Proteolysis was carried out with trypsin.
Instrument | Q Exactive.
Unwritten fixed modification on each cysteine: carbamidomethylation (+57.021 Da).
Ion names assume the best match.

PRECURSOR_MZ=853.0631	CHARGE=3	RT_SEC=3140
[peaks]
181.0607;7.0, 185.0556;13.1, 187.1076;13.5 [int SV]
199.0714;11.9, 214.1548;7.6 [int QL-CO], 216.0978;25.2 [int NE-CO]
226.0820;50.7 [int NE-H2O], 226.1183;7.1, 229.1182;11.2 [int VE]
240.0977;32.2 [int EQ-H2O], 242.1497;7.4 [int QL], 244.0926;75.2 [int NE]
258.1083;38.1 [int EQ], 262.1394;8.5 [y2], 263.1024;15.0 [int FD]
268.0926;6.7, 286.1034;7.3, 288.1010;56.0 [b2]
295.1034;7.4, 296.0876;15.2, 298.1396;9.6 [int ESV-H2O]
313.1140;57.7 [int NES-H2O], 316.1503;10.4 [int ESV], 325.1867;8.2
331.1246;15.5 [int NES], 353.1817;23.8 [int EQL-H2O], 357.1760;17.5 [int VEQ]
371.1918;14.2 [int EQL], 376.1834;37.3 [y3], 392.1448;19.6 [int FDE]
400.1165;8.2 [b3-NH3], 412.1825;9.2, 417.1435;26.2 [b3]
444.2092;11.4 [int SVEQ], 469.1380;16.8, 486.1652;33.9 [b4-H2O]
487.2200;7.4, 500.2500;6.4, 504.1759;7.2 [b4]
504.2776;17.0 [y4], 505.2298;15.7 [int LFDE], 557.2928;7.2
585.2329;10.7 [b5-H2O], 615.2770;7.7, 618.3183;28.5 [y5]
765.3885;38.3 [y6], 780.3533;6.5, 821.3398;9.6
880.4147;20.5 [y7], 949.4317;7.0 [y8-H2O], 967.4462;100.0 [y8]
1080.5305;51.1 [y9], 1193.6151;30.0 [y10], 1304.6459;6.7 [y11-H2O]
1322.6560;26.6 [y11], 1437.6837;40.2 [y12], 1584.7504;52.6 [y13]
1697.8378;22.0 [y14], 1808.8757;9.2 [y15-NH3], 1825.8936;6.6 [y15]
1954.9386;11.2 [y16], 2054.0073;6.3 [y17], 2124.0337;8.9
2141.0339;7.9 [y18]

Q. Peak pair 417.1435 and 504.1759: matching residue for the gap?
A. The difference is 87.0324, which corresponds to serine (S), residue mass 87.0320.

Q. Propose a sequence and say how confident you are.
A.
  [+42.0106]-MNESVEQLFDELISDFNKNDK (0.99)

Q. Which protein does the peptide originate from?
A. Mediator of RNA polymerase II transcription subunit 18, putative (PF3D7_1213200, Q8I5S3), residues 1 to 21.

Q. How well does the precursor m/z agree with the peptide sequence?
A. Taking 853.0636 as the calculated m/z, the error equals -0.6 ppm.

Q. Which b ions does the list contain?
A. b2, b3 and b4.